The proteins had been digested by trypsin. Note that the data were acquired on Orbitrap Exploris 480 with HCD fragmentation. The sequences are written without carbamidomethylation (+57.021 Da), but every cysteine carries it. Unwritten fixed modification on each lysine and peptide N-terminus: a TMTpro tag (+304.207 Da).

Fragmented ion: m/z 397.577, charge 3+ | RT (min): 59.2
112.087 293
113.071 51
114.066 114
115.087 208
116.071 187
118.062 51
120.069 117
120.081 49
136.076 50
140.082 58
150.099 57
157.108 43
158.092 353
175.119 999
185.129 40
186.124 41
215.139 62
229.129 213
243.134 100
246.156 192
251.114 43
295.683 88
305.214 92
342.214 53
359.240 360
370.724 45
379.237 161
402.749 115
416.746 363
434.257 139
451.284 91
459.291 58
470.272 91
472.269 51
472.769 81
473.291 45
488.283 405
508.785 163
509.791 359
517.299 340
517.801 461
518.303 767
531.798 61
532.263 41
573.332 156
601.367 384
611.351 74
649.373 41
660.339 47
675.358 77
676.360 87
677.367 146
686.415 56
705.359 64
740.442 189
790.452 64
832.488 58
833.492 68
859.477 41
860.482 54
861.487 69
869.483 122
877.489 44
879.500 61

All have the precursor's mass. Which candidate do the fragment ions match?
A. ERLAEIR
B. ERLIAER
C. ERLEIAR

Answer: C (ERLEIAR). For the b and y ions, the match counts are 6 for A, 6 for B and 11 for C.

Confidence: secure, 99%
Explained peaks:
175.119 → y1
488.283 → y4
601.367 → y5
416.746 → b4^2
359.240 → y3
158.092 → y1-NH3
112.087 → immonium R-NH3
229.129 → y2-NH3
246.156 → y2
740.442 → y6-NH3
379.237 → y6^2
573.332 → b2-NH3
434.257 → b1
243.134 → internal LE
305.214 → intact tag
470.272 → y4-H2O
295.683 → b2^2
215.139 → internal LE-CO
832.488 → b4
686.415 → b3-NH3
342.214 → y3-NH3
473.291 → b5^2
370.724 → y6-NH3^2
157.108 → y1-H2O
185.129 → internal IA